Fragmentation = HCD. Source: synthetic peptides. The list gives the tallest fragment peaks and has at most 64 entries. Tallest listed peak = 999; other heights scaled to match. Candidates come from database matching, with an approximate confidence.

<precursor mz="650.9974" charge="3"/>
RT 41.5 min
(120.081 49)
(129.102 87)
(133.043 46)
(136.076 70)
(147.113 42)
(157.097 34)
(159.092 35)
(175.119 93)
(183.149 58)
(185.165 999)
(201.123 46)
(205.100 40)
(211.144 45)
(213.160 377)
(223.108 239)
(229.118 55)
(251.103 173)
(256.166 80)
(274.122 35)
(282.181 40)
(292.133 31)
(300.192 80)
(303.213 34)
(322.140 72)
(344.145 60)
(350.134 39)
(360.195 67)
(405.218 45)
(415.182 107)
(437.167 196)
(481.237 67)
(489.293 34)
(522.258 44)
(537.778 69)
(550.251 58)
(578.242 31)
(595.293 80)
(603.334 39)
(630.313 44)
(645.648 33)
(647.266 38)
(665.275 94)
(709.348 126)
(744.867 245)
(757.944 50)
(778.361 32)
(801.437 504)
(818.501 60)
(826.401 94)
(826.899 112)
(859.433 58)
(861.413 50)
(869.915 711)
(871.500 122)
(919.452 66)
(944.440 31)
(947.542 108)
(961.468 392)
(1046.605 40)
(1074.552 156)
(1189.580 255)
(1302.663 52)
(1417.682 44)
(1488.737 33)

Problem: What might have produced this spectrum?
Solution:
1) LVSYADIDIC(+57.02)PTNWKR: very strong, 99%

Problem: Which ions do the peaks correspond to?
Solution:
C(cam) immonium	133.043
Y immonium	136.076
W immonium	159.092
y(1)	175.119
a(2)	185.165
int(DI-CO)	201.123
b(2)	213.160
int(SY-CO)	223.108
int(DI)	229.118
int(SY)	251.103
int(IC(+57.02))	274.122
b(3)-H2O	282.181
b(3)	300.192
y(2)	303.213
int(SYA)	322.140
int(DID)	344.145
int(YAD)	350.134
int(ADID)	415.182
int(SYAD)	437.167
y(7)^2+	481.237
y(3)	489.293
y(8)^2+	537.778
y(9)^2+	595.293
y(4)	603.334
y(11)^2+	709.348
y(12)^2+	744.867
y(6)	801.437
y(13)^2+	826.401
y(13)^2+ isotope	826.899
y(14)^2+	869.915
y(15)^2+	919.452
y(7)-NH3	944.440
y(7)	961.468
y(8)	1074.552
y(9)	1189.580
y(10)	1302.663
y(11)	1417.682
y(12)	1488.737

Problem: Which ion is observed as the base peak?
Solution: The signal at m/z 185.165 corresponds to a(2), namely the first 2 residues (LV), charge 1+, minus CO.

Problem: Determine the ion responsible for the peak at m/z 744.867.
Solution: For m/z 744.867, the assignment is y(12)^2+: the last 12 residues (ADIDICPTNWKR), charge 2+.

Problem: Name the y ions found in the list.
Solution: y1, y2, y3, y4, y6, y7, y8, y9, y10, y11, y12, y13, y14 and y15.

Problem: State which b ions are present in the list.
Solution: b2 and b3.